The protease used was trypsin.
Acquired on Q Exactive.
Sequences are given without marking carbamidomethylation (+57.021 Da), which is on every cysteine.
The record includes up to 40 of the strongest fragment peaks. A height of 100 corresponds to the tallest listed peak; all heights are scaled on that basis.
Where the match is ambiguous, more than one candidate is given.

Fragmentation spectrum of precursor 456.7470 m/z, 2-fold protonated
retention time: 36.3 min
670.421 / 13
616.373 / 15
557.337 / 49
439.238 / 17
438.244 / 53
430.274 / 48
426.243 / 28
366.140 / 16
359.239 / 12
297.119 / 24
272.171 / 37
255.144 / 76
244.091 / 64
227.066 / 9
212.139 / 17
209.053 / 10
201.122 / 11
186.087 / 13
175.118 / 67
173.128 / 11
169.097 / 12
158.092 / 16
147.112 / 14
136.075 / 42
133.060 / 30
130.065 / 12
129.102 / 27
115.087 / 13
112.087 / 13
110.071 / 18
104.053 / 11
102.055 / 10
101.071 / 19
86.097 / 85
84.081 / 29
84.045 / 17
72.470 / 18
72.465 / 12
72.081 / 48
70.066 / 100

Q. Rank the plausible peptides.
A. (pyro)-QGQSVAALR
Match probability: 99%

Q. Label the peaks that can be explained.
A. Imm-L/I 86.097, y1 175.118, y4 430.274, Imm-V 72.081, b3 297.119, Imm-Q 101.071, a1 84.045, b4-H2O 366.140, y1-NH3 158.092, y6 616.373, Imm-R-NH3 112.087, y3 359.239

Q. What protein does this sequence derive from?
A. Bifunctional protein GlmU (glmU, A0A0K2GFU2), residues 235 to 243.